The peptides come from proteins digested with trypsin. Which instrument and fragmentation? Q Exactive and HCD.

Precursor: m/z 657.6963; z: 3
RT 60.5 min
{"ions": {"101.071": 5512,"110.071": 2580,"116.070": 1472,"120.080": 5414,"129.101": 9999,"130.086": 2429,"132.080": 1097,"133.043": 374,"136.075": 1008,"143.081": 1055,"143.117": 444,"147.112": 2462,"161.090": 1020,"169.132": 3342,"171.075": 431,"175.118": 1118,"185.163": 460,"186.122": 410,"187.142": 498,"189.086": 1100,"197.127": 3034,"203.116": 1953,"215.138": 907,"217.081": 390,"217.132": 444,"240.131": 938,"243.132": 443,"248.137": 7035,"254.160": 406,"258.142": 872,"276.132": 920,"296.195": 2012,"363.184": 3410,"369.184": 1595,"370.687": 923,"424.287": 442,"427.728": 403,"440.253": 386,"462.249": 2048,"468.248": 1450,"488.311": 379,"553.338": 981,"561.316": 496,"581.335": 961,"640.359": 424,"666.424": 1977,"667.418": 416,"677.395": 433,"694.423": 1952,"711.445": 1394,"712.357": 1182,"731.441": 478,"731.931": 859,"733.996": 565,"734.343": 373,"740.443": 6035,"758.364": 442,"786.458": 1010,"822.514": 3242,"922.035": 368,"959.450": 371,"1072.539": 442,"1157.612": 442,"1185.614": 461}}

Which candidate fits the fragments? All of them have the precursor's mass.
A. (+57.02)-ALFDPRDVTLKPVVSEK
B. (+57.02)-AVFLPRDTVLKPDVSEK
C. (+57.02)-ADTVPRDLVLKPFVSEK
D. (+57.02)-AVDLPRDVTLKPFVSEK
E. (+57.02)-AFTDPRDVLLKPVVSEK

Select E ((+57.02)-AFTDPRDVLLKPVVSEK). The b and y ion matches total 8 for A, 4 for B, 4 for C, 4 for D and 11 for E.

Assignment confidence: 0.85
Assignments: 101.07 [a1] | 120.08 [imm. F] | 129.10 [y1-H2O] | 130.09 [y1-NH3] | 147.11 [y1] | 169.13 [PV-CO internal] | 189.09 [TD-CO internal] | 197.13 [PV internal] | 217.08 [TD internal] | 248.14 [a2] | 254.16 [PR internal] | 258.14 [y2-H2O] | 276.13 [b2] | 296.20 [PVV internal] | 363.18 [y3] | 369.18 [DPR internal] | 424.29 [KPVV internal] | 462.25 [y4] | 561.32 [y5] | 581.34 [PRDVL internal] | 640.36 [y6-H2O] | 694.42 [PRDVLL internal] | 731.44 [y13-H2O²⁺] | 731.93 [y13-NH3²⁺] | 740.44 [y13²⁺] | 786.46 [y7] | 922.04 [y16²⁺] | 959.45 [b8] | 1072.54 [b9] | 1185.61 [b10]